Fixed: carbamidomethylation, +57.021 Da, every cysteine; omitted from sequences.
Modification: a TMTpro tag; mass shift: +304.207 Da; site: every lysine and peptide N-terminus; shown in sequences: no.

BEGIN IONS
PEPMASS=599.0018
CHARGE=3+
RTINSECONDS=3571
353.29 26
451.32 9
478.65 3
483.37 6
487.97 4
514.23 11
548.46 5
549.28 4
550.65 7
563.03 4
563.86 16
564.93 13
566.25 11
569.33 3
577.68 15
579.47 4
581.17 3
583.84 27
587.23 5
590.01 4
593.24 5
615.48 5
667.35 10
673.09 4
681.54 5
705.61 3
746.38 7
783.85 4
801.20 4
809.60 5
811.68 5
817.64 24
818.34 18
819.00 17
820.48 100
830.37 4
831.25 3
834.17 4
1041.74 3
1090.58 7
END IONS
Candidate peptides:
1. REDIFYTS[Formyl]K (confidence 90%)
Modified residues: formylation on S8
Molecular formula: C69[13C]14H129N15[15N]4O24
Explained intensity: 23%
Backbone bonds with an ion: 6 of 8
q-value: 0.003
Residues the ladder does not order: R1-D3
Peak identities: 451.32 y1 +K, 566.25 y2 +S[Formyl], 667.35 y3 +T, 830.37 y4 +Y, 1090.58 y6 +IF, 353.29 b3++ +RED, 818.34 b4 +I, 483.37 b5++ +F, 615.48 b7++ +YT

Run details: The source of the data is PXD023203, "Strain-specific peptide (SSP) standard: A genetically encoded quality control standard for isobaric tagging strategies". The sample material stems from Mus musculus. Sample details: material: liver; mixed channels: liver from 8 mouse strains (129S1/SvImJ, A/J, C57BL/6J, CAST/EiJ, NOD/ShiLtJ, NZO/HlLtJ, PWK/PhJ, WSB/EiJ). enzyme=trypsin. Which instrument and fragmentation? Orbitrap Eclipse and CID. Fragment masses are of low resolution, good to about 0.5 m/z.